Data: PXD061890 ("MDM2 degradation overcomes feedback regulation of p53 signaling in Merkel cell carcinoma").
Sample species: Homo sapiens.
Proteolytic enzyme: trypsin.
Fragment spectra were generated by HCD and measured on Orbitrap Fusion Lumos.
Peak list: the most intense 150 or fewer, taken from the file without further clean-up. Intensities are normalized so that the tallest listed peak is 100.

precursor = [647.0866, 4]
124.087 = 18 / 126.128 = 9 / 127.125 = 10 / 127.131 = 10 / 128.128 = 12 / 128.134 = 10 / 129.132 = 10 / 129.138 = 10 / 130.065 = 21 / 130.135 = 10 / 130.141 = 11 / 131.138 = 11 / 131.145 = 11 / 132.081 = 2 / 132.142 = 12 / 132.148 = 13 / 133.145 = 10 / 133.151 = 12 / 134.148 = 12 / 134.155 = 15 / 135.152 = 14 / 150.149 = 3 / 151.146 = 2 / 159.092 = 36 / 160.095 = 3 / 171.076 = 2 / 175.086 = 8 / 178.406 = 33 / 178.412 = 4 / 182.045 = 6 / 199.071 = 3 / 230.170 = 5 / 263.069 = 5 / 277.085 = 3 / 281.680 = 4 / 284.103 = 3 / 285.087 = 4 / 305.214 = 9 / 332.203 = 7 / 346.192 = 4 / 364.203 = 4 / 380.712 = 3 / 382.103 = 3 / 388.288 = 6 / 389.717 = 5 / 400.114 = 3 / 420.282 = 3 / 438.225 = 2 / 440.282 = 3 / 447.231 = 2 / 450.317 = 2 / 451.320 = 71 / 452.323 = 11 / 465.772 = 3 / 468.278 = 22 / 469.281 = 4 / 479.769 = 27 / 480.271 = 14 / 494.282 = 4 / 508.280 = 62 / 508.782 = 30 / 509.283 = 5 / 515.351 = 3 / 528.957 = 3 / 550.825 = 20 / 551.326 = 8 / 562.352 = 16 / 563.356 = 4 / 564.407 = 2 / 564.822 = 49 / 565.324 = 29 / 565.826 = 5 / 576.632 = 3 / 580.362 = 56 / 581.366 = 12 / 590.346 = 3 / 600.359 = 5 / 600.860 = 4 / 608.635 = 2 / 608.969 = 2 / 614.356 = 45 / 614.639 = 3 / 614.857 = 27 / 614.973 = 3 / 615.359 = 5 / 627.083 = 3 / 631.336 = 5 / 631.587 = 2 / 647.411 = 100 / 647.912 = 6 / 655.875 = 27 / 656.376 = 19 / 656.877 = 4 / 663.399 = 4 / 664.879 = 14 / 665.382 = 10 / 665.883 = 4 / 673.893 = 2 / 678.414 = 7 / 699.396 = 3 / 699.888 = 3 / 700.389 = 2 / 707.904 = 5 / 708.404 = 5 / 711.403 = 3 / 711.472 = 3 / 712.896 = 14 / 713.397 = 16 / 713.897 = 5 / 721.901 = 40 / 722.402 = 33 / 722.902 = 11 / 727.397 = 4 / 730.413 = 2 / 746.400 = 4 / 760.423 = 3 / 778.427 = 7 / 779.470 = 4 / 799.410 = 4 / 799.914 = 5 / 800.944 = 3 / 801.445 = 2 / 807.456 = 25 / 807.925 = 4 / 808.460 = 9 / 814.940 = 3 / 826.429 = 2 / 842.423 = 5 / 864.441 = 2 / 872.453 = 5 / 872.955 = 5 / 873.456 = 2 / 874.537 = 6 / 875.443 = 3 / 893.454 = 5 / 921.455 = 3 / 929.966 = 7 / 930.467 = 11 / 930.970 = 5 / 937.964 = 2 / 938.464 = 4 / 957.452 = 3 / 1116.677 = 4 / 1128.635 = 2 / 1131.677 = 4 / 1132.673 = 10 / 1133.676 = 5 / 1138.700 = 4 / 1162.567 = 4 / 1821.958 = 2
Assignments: 451.320 [y1]; 580.362 [y2]; 727.397 [y3]; 364.203 [y3 2+]; 842.423 [y4]; 957.452 [y5]; 468.278 [b1]; 678.414 [b3]; 807.456 [b4]; 614.356 [b8 2+]; 664.879 [b9 2+]; 721.901 [b10 2+]; 814.940 [b11 2+]; 872.453 [b12 2+]; 929.966 [b13 2+]; 562.352 [y2-H2O]; 281.680 [y2-H2O 2+]; 663.399 [y3-CH4SO]; 332.203 [y3-CH4SO 2+]; 778.427 [y4-CH4SO]; 893.454 [y5-CH4SO]; 655.875 [b9-H2O 2+]; 712.896 [b10-H2O 2+]; 921.455 [b13-NH3 2+]; 440.282 [a1]; 263.069 [internal-DM[Oxidation]]; 277.085 [internal-M[Oxidation]E]; 159.092 [imm. W]; 305.214 [tag ion]; 126.128 [reporter ion]; 127.125 [reporter ion]; 127.131 [reporter ion]; 128.128 [reporter ion]; 128.134 [reporter ion]; 129.132 [reporter ion]; 129.138 [reporter ion]; 130.135 [reporter ion]; 130.141 [reporter ion]; 131.138 [reporter ion]; 131.145 [reporter ion]; 132.142 [reporter ion]; 132.148 [reporter ion]; 133.145 [reporter ion]; 133.151 [reporter ion]; 134.148 [reporter ion]; 134.155 [reporter ion]; 135.152 [reporter ion]; 160.095 [imm. W isotope]; 452.323 [y1 isotope]; 469.281 [b1 isotope]; 563.356 [y2-H2O isotope]; 581.366 [y2 isotope]; 614.857 [b8 2+ isotope]; 615.359 [b8 2+ 2nd isotope]; 656.376 [b9-H2O 2+ isotope]; 656.877 [b9-H2O 2+ 2nd isotope]; 665.382 [b9 2+ isotope]; 665.883 [b9 2+ 2nd isotope]; 713.397 [b10-H2O 2+ isotope]; 713.897 [b10-H2O 2+ 2nd isotope]; 722.402 [b10 2+ isotope]; 722.902 [b10 2+ 2nd isotope]; 808.460 [b4 isotope]; 872.955 [b12 2+ isotope]; 873.456 [b12 2+ 2nd isotope]; 930.467 [b13 2+ isotope]; 930.970 [b13 2+ 2nd isotope]
Putative peptide: [TMTpro]-YPIEHGIITNWDDM[Oxidation]EK[TMTpro]
Probability: 99%
Not ruled out: none close
Error: +1.7 ppm; Intensity explained: 56%; Backbone bonds with an ion: 11 of 15; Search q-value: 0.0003; Neutral mass: 2584.317 Da; Stretches of unproven order: P2-I3, H5-I8